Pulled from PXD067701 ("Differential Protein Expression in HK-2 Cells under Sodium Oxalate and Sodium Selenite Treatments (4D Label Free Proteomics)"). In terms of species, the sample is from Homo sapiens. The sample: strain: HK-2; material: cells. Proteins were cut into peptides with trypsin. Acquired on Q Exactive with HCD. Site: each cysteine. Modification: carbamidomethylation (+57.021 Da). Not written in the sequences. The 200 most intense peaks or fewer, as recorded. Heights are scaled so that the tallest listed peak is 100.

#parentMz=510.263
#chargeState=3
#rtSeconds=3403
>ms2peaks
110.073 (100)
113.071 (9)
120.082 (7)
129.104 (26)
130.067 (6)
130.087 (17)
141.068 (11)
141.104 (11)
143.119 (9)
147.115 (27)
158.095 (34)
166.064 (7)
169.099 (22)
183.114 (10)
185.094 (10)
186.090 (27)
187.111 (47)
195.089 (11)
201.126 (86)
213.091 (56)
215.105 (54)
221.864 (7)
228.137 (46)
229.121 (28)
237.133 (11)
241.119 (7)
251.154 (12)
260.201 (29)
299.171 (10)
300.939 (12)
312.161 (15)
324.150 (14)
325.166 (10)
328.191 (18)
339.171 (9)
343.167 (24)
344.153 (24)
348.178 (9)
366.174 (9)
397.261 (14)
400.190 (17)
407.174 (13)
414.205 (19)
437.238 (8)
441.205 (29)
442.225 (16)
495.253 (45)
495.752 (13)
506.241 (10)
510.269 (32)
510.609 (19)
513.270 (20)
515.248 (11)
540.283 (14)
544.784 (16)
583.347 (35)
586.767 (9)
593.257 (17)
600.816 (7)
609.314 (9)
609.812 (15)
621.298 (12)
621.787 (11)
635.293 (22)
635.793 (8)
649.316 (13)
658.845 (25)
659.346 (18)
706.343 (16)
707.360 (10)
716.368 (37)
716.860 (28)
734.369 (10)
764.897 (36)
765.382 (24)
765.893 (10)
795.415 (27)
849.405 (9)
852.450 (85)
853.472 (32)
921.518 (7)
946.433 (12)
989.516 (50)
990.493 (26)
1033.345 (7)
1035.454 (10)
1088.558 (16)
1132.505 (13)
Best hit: PDVEVHGPDWHLK (confident, 99%)
Modified residues: none
Explained intensity: 46%
Backbone bonds with an ion: 11 of 12
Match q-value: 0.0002
Protein's organism: Homo sapiens
Precursor neutral mass: 1527.767 Da
Cleavage: one end was not made by the enzyme
Explained peaks:
147.115 y1
260.201 y2
397.261 y3
583.347 y4
795.415 y6
852.450 y7
989.516 y8
495.253 y8^2+
1088.558 y9
544.784 y9^2+
609.314 y10^2+
658.845 y11^2+
716.368 y12^2+
213.091 b2
312.161 b3
441.205 b4
540.283 b5
339.171 b6^2+
734.369 b7
946.433 b9
1132.505 b10
635.293 b11^2+
129.104 y1-H2O
130.087 y1-NH3
707.360 y12-H2O^2+
185.094 a2
328.191 internal VEV
407.174 internal HGPD
437.238 internal WHL
649.316 internal PDWHL
110.073 immonium H
495.752 y8^2+ isotope
635.793 b11^2+ isotope
659.346 y11^2+ isotope